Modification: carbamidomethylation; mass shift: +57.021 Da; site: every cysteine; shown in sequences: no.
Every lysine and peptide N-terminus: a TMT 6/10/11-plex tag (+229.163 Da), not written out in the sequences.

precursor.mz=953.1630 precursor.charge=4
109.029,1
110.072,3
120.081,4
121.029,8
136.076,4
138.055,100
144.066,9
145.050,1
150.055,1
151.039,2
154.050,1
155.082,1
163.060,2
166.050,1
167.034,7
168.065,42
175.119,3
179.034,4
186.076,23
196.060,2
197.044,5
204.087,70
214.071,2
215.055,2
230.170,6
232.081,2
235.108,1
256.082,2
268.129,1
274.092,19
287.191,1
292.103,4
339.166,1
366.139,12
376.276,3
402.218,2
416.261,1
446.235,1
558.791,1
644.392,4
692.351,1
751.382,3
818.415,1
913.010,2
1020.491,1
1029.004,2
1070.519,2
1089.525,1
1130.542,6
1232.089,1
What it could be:
- GTFTDCALAN(HexNAc4Hex4NeuAc1)MTEQIR selected as M+1 (confidence 0.90)
Modifications: an N-glycan of composition HexNAc4Hex4NeuAc1 on N10
Chemical formula: C150[13C]4H251N28[15N]O77S2
Theoretical neutral mass: 3807.6163 Da
Intensity explained: 80%
Cleavages seen: 4 of 15
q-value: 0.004
From protein: Collagen alpha-2(VI) chain (COL6A2, P12110)
Neutral mass: 3808.623 Da (M+1 peak)
Residues the ladder does not order: T2-D5, C6-E13, Q14-I15
Labelled peaks:
immonium F: 120.08
oxonium HexNAc fragment: 138.06
oxonium HexNAc fragment: 144.07
oxonium HexNAc-2H2O: 168.07
y1: 175.12
oxonium HexNAc-H2O: 186.08
oxonium HexNAc: 204.09
tag ion: 230.17
oxonium NeuAc-H2O: 274.09
b1: 287.19
oxonium NeuAc: 292.10
oxonium HexHexNAc: 366.14
y3: 416.26
b5: 751.38
Y0^2: 1029.00
Y1^2: 1130.54
Y2^2: 1232.09

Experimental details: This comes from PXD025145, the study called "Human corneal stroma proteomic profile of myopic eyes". Source organism: Homo sapiens. Recorded for this sample: run type: fraction series; material: corneal stroma tissue (surgical lenticule); clinical group: myopia; tmt channels: low myopia (3 pools) and high myopia (3 pools); fraction: fraction 5. Digestion enzyme: trypsin. Which instrument and fragmentation? Q Exactive and HCD.